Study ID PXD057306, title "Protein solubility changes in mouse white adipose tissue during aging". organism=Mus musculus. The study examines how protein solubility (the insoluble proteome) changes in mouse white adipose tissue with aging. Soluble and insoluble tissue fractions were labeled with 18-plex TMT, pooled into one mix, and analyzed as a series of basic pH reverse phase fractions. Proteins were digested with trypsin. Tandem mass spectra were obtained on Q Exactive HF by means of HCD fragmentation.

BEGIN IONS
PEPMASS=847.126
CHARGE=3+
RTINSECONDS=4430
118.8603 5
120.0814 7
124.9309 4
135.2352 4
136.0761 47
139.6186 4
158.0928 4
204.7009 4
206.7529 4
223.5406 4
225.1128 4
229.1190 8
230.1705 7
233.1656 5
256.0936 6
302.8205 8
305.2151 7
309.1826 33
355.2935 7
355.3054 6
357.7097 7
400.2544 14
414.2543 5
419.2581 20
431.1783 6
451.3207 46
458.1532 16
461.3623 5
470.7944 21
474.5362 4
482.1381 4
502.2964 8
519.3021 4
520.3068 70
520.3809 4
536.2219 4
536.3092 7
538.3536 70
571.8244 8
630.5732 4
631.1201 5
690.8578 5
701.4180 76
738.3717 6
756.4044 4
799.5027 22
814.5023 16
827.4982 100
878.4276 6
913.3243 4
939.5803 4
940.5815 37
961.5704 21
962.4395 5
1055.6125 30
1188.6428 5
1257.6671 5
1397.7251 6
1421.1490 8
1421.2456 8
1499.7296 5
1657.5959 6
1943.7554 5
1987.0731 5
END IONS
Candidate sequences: {"[+304.2071]-NTPPILDSDGTYFLYSK[+304.2071]": 0.99}
Formula: C105[13C]14H181N21[15N]4O35
Precursor neutral mass: 2538.356 Da
Ion assignments: 120.0814 immonium F | 136.0761 immonium Y | 229.1190 LD internal | 305.2151 whole tag | 419.2581 b1 | 431.1783 LDSD internal | 451.3207 y1 | 502.2964 b2-H2O | 520.3068 b2 | 536.3092 PPILD internal | 538.3536 y2 | 690.8578 y9-NH3²⁺ | 701.4180 y3 | 799.5027 a5 | 814.5023 y4 | 827.4982 b5 | 940.5815 b6 | 961.5704 y5 | 1055.6125 b7 | 1257.6671 b9 | 1397.7251 y9